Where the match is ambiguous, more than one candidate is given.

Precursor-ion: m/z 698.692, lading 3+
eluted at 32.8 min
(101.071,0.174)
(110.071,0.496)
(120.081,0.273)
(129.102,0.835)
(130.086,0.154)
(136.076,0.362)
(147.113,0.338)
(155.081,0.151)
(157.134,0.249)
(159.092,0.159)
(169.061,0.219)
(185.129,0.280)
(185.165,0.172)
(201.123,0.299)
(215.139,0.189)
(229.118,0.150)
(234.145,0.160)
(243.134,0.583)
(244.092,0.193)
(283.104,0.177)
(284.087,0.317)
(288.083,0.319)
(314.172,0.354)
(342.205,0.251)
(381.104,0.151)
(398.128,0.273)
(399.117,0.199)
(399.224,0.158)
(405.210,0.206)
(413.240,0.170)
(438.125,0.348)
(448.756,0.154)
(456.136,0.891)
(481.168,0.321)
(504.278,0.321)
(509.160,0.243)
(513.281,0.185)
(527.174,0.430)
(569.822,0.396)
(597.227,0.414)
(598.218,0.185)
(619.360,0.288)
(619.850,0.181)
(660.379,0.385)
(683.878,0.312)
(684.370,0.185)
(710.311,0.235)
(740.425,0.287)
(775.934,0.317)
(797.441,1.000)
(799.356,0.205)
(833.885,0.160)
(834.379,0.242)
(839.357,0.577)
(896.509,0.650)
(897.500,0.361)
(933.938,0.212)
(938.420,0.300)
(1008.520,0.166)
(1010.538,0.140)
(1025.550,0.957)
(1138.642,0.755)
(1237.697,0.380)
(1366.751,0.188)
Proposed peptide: QGDDGAALEVIEVHRVGNSK
How sure: 0.99
Modifications: none
Matched intensity: 81%
Backbone bonds with an ion: 13 of 19
Neutral mass: 2093.054 Da
Order taken from the database: Q1-A6, G17-N18
Annotated peaks:
ion	m/z
y1	147.113
y2	234.145
y4	405.210
y5	504.278
y6	660.379
y7	797.441
y7 2+	399.224
y8	896.509
y8 2+	448.756
y9	1025.550
y9 2+	513.281
y10	1138.642
y10 2+	569.822
y11	1237.697
y11 2+	619.360
y12	1366.751
y12 2+	683.878
y13 2+	740.425
y14 2+	775.934
y1-H2O	129.102
y1-NH3	130.086
y9-NH3	1008.520
b2-NH3	169.061
b3-H2O	283.104
b3-NH3	284.087
b4-H2O	398.128
b4-NH3	399.117
b5-NH3	456.136
b6-NH3	527.174
b7-H2O	597.227
b7-NH3	598.218
b8-H2O	710.311
b9-H2O	839.357
b10-H2O	938.420
a1	101.071
int AL-CO	157.134
int AL	185.129
int EV-CO	201.123
int LE-CO	215.139
int EV	229.118
int LE	243.134
int DGA	244.092
int GDD	288.083
int ALE	314.172
int LEV	342.205
int ALEV	413.240
immonium H	110.071

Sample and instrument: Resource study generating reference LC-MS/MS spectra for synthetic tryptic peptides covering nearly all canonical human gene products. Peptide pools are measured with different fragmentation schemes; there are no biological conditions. Recorded for this sample: run type: standard. The fragmentation method was HCD. No biological sample was used; the peptides were synthesised.